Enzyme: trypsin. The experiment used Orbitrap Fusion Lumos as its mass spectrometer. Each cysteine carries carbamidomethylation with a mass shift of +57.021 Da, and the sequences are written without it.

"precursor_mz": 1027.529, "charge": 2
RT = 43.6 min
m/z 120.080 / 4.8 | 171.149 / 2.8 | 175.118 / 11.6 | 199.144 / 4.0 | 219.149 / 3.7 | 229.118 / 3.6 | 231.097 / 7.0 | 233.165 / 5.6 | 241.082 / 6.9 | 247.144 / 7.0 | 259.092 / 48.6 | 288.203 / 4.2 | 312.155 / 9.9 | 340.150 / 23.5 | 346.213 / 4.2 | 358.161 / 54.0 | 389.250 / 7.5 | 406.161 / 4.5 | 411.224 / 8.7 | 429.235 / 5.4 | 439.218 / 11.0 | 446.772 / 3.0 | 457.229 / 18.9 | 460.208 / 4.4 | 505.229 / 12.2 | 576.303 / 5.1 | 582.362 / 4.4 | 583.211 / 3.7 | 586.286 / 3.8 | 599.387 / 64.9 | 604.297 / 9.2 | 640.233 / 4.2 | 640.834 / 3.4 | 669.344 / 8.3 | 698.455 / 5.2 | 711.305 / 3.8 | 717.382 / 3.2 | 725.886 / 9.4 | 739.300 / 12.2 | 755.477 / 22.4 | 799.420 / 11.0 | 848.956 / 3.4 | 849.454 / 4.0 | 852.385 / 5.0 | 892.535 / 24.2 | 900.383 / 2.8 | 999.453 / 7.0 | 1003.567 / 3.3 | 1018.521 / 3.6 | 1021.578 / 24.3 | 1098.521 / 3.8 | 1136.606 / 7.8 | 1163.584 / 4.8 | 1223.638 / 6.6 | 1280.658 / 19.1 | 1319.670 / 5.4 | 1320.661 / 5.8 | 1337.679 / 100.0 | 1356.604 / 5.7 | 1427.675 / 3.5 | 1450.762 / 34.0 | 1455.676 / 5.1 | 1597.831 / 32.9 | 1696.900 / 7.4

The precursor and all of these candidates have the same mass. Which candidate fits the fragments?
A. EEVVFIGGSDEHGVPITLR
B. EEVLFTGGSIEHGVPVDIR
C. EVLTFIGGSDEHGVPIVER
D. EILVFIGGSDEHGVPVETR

A - EEVVFIGGSDEHGVPITLR. b and y ions that find a matching peak: 27 for A, 6 for B, 2 for C and 1 for D.

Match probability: 0.99
Annotation: imm(F) 120.080, int VV-CO 171.149, y1 175.118, int VV 199.144, int VF-CO 219.149, int EV 229.118, a2 231.097, b2-H2O 241.082, int VF 247.144, b2 259.092, y2 288.203, b3-H2O 340.150, int VVF 346.213, b3 358.161, y3 389.250, a4 429.235, b4-H2O 439.218, b4 457.229, a5 576.303, y5-NH3 582.362, b5-H2O 586.286, y5 599.387, b5 604.297, y12^2 640.834, y13^2 669.344, y6 698.455, b6 717.382, y14^2 725.886, y7 755.477, y15^2 799.420, y16^2 848.956, y16^2 M+1 849.454, y8 892.535, y9-H2O 1003.567, prec-H2O^2 1018.521, y9 1021.578, y10 1136.606, y11 1223.638, y12 1280.658, y13-H2O 1319.670, y13-NH3 1320.661, y13 1337.679, b13 1356.604, a14 1427.675, y14 1450.762, b14 1455.676, y15 1597.831, y16 1696.900